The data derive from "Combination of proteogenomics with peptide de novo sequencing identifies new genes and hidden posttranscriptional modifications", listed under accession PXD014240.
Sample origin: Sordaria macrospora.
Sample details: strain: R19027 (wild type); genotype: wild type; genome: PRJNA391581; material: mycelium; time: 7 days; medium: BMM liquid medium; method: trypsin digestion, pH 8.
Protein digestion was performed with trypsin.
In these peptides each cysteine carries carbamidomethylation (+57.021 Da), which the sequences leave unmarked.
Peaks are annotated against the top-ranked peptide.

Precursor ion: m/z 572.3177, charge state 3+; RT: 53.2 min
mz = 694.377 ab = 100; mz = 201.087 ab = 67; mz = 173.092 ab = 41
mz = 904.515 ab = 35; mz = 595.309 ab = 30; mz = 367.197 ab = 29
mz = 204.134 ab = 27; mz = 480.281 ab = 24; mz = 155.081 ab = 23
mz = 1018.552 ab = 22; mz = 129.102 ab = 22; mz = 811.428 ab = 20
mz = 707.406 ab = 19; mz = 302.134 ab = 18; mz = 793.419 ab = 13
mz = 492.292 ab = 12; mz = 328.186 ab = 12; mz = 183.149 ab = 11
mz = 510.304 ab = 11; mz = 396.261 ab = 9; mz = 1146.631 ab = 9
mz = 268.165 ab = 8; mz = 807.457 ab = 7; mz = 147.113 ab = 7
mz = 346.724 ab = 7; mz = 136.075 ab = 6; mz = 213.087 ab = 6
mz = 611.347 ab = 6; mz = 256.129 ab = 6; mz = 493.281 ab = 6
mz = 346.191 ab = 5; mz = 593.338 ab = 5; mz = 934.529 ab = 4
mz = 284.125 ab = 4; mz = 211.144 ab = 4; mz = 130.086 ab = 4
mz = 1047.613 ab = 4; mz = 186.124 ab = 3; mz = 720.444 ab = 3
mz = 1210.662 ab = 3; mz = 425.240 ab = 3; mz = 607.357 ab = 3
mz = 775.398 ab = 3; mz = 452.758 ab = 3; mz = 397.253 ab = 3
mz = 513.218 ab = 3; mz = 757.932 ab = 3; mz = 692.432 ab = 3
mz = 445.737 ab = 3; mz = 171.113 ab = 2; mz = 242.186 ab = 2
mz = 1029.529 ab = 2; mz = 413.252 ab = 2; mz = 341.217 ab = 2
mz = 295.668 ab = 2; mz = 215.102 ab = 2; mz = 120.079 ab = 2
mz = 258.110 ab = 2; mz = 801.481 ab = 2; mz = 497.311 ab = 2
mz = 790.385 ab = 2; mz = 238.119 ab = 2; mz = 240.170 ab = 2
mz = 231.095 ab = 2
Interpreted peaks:
m/z 147.113: y1
m/z 204.134: y2
m/z 367.197: y3
m/z 480.281: y4
m/z 595.309: y5
m/z 694.377: y6
m/z 807.457: y7
m/z 904.515: y8
m/z 452.758: y8^2
m/z 1018.552: y9
m/z 707.406: y13^2
m/z 757.932: y14^2
m/z 201.087: b2
m/z 302.134: b3
m/z 811.428: b8
m/z 129.102: y1-H2O
m/z 130.086: y1-NH3
m/z 186.124: y2-H2O
m/z 284.125: b3-H2O
m/z 793.419: b8-H2O
m/z 445.737: b9-H2O^2
m/z 173.092: a2
m/z 155.081: int PG
m/z 171.113: int GI
m/z 183.149: int PI-CO
m/z 211.144: int PI
m/z 213.087: int ET-H2O
m/z 215.102: int VD
m/z 231.095: int ET
m/z 238.119: int TPG-H2O
m/z 242.186: int IK
m/z 256.129: int TPG
m/z 268.165: int PGI
m/z 328.186: int IVD
m/z 396.261: int PGIK
m/z 413.252: int GIKN
m/z 425.240: int PIVD
m/z 510.304: int PGIKN
m/z 607.357: int PGIKNP
m/z 136.075: imm(Y)
Candidate peptides:
1. AETPGIKNPIVDLYGK (almost certain, 99%)
Calculated monoisotopic mass: 1713.9301 Da
Error: +0.7 ppm
Backbone bonds with an ion: 11 of 15
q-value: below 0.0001
Protein: NAD-specific glutamate dehydrogenase (SMACR_01896, A0A8S8ZTD9)
Neutral mass: 1713.931 Da